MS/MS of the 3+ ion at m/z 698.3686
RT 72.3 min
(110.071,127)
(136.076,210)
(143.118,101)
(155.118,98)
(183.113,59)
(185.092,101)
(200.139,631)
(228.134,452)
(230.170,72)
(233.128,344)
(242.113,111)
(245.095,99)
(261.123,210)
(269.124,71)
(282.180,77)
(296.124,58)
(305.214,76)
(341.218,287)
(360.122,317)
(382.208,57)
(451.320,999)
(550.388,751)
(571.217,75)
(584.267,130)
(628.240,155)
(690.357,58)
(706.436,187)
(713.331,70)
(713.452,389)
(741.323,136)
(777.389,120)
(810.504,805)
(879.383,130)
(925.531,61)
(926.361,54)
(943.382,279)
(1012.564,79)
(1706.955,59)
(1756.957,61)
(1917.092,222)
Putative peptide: NLIPM(ox)DPNGLSDPYVK(tmtpro) (confidence 0.75); alternatively NLIP(ox)MDPNGLSDPYVK(tmtpro) (confidence 0.10); alternatively NLIPMDP(ox)NGLSDPYVK(tmtpro) (confidence 0.10)
The doubt is over which residue is modified.
Observed mass: 2092.084 Da
Explained peaks for the leading candidate:
136.08: immonium Y
200.14: a2
228.13: b2
233.13: int(PY-CO)
245.10: int(PM(ox))
261.12: int(PY)
269.12: int(PNG)
305.21: cleaved tag
341.22: b3
360.12: int(PM(ox)D)
382.21: int(PNGL)
451.32: y1
550.39: y2
571.22: int(PM(ox)DPN)
584.27: int(PNGLSD)
628.24: int(PM(ox)DPNG)
713.45: y3
810.50: y4
925.53: y5
1012.56: y6

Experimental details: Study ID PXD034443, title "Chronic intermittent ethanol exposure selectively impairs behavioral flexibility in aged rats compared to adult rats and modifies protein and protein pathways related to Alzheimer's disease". The sample analysed here came from Rattus norvegicus. Sample details: material: hippocampus; time: aged (70 weeks old at start); tmt mix: ethanol gavage and water gavage rats; fraction: 17. The proteins underwent trypsin digestion. Run on Q Exactive HF.